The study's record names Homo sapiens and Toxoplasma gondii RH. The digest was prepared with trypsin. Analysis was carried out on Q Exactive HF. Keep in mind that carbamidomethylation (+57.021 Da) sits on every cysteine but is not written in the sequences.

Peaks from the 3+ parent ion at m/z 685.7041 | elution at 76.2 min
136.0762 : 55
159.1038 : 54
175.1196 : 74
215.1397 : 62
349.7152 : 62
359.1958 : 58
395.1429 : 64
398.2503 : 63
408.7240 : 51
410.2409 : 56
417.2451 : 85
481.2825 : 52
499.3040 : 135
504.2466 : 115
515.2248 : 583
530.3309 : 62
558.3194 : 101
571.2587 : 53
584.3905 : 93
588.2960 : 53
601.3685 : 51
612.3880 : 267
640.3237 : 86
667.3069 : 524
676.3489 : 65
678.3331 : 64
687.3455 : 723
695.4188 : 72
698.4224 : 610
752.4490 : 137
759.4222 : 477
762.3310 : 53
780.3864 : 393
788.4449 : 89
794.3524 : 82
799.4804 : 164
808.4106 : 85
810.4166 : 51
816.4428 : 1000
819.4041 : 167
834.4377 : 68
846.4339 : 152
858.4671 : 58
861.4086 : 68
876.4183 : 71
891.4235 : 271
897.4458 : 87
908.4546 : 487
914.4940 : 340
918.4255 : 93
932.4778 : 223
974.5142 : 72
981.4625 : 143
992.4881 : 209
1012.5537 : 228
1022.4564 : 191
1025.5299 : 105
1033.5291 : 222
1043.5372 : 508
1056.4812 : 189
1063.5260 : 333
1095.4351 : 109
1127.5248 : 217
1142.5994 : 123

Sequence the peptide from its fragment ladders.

For the precursor at m/z 685.7041 in charge state 3+, the neutral mass is 2054.090 Da.

y series, C-terminal end first, starting from the mass of water plus a proton (19.018):
y(n) 417.2451: +398.2273 = a gap that this step does not resolve
y(n) 530.3309: +113.0858 = L/I
y(n) 601.3685: +71.0376 = A
y(n) 698.4224: +97.0539 = P
y(n) 799.4804: +101.0580 = T
y(n) 914.4940: +115.0136 = D
y(n) 1043.5372: +129.0432 = E
y(n) 1142.5994: +99.0622 = V
What is left from the last y ion to MH+: 912.50 = a gap that this step does not resolve

For the b series, read from the N-terminus and start from a proton (1.007):
b(n) 398.2503: +397.2430 = a gap that this step does not resolve
b(n) 499.3040: +101.0537 = T
b(n) 612.3880: +113.0840 = L/I
b(n) 759.4222: +147.0342 = M(+15.99)
b(n) 816.4428: +57.0206 = G
b(n) 1012.5537: +196.1109 = perhaps P + V (order unknown)

Joining the ladders at b 816.4428 and y 1142.5994: 97.06 = P

These singly charged ions give only part of the sequence: <397.2430>TLM[+15.9949]GPVEDTPAL<398.2273>. L is written for L/I.

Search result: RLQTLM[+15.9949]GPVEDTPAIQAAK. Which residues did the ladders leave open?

RLQ accounts for the 397.2430 gap (calc. 397.244).
QAAK accounts for the 398.2273 gap (calc. 398.228).
Its calculated mass is 2054.083 Da, and the precursor gives 2054.090.

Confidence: firm, 99%
Annotated peaks:
816.4428	b7
698.4224	y7
1043.5372	y10
759.4222	b6
914.4940	y9
612.3880	b5
1012.5537	b9
799.4804	y8
499.3040	b4
1142.5994	y11
1025.5299	y10-18
584.3905	a5
788.4449	a7
640.3237	y13-17^2+
417.2451	y4
695.4188	b6-64
398.2503	b3
530.3309	y5
349.7152	y7^2+
410.2409	int. PAIQ
481.2825	b4-18
601.3685	y6
408.7240	b7^2+